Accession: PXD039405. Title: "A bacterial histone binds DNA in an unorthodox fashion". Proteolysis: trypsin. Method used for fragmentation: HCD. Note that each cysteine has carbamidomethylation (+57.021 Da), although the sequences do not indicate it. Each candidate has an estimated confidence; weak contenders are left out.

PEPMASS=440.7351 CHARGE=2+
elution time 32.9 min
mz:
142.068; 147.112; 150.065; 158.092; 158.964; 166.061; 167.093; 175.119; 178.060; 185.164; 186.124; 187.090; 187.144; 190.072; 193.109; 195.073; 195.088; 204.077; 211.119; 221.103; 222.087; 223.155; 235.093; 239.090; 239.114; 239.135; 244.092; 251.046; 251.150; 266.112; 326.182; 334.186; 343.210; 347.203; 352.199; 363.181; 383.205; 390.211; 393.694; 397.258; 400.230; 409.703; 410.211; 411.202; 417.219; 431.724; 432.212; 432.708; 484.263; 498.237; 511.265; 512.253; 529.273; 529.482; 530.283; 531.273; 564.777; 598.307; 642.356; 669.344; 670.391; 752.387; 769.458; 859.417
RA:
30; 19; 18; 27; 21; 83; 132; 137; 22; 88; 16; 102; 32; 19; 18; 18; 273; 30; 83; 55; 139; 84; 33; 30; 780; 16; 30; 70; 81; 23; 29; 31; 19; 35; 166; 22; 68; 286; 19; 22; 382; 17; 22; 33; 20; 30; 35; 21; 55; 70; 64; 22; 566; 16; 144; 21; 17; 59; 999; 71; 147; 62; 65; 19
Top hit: THIEGPAR (secure, 99%)
Modifications: none
Calculated monoisotopic mass: 879.4563 Da
Precursor mass error: -0.7 ppm
Explained intensity: 63%
Backbone bonds with an ion: 6 of 7
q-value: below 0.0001
Taxon: Bdellovibrio bacteriovorus
Residues whose order the peaks leave open: P6-A7
Peak identities:
175.12: y1 +R
343.21: y3 +PA
400.23: y4 +G
529.27: y5 +E
642.36: y6 +I
390.21: y7²⁺ +H
239.11: b2 +TH
352.20: b3 +I
158.09: y1-NH3
326.18: y3-NH3
383.21: y4-NH3
511.27: y5-H2O
221.10: b2-H2O
334.19: b3-H2O
211.12: a2
223.16: int(HI-CO)
251.15: int(HI)